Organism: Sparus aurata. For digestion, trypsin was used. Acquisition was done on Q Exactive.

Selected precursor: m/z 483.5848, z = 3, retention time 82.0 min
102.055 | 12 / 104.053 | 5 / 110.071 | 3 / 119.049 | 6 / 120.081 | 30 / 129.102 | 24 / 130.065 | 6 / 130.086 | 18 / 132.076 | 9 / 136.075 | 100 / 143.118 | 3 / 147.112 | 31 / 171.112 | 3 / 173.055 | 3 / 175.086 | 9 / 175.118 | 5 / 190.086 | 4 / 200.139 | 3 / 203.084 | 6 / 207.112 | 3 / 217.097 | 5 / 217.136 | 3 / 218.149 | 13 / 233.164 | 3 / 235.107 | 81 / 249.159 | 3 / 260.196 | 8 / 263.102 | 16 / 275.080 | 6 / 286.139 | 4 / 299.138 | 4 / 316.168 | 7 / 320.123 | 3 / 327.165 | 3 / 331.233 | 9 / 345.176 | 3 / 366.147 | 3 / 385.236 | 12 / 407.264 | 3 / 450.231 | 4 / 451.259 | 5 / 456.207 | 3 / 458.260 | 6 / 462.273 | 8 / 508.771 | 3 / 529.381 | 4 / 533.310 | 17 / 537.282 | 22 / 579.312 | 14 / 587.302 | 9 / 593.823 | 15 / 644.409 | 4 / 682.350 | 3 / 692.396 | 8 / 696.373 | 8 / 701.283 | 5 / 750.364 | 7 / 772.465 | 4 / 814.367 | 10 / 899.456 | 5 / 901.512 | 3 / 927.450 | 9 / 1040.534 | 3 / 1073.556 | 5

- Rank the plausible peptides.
  DFLGDEQDRIIK
Certainty: 99%
Alternatives: none found

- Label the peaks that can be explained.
  147.112 (y1); 260.196 (y2); 529.381 (y4); 644.409 (y5); 772.465 (y6); 901.512 (y7); 451.259 (y7++); 508.771 (y8++); 1073.556 (y9); 537.282 (y9++); 593.823 (y10++); 263.102 (b2); 129.102 (y1-H2O); 130.086 (y1-NH3); 235.107 (a2); 286.139 (int LGD); 102.055 (E immonium); 120.081 (F immonium)

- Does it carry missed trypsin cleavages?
  Total missed: 1 (after R9).

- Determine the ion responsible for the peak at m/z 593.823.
  m/z 593.823: y10++, the last 10 residues (LGDEQDRIIK), charge 2+.